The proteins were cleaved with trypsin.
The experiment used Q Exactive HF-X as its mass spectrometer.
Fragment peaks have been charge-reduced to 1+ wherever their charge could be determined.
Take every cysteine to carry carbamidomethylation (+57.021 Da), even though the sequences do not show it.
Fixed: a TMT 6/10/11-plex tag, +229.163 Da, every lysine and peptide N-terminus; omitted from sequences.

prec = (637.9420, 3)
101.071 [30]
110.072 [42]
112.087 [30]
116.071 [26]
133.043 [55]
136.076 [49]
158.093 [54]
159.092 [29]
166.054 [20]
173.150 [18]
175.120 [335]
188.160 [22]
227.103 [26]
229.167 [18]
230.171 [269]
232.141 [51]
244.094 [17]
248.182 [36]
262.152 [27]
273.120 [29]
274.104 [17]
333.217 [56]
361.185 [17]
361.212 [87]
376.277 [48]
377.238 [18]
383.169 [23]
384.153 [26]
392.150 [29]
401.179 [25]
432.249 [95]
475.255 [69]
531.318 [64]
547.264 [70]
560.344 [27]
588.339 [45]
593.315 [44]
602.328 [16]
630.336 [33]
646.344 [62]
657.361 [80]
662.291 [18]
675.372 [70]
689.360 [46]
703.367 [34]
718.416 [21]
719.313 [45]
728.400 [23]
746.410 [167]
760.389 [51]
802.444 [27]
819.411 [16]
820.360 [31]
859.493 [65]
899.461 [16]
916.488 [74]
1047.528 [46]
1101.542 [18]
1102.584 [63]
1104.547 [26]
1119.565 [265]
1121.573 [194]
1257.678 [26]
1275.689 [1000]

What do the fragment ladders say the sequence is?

The precursor ion (m/z 637.9420, charge 3+) has a neutral mass of 1910.804 Da.

Reading from the C-terminal end, the y series starts at water plus a proton (19.018):
y1 175.120: +156.102 = R
y2 232.141: +57.021 = G
y3 361.185: +129.044 = E
y4 547.264: +186.079 = W
y5 662.291: +115.027 = D
y6 719.313: +57.022 = G
y7 820.360: +101.047 = T
The whole peptide (MH+) lies 1091.45 above the last y ion, matching unidentified residues

The b ions, taken from the N-terminus, build up from a proton (1.007):
b1 361.212: +360.205 = M with the terminal +229.16
b2 432.249: +71.037 = A
b3 531.318: +99.069 = V
b4 646.344: +115.026 = D
b5 703.367: +57.023 = G
b6 760.389: +57.022 = G

Across the two ladders, b 760.389 to the complement of y 820.360: 332.07 = unidentified residues

Together the steps give MAVDGG(332.07 Da)TGDWEGR, with each open stretch written as its mass.

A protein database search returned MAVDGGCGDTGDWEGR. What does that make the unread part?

Gap 332.07 -> C[Carbamidomethyl]GD (332.079)
Total: 1910.809 Da calculated, 1910.804 Da from the precursor.

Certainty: firm
Fragment assignments:
  112.09 imm(R-NH3)
  133.04 imm(C(cam))
  158.09 y1-NH3
  159.09 imm(W)
  175.12 y1
  230.17 whole tag
  232.14 y2
  274.10 int(GDT)
  333.22 a1
  361.19 y3
  361.21 b1
  432.25 b2
  531.32 b3
  547.26 y4
  646.34 b4
  662.29 y5
  675.37 a5
  703.37 b5
  719.31 y6
  760.39 b6
  820.36 y7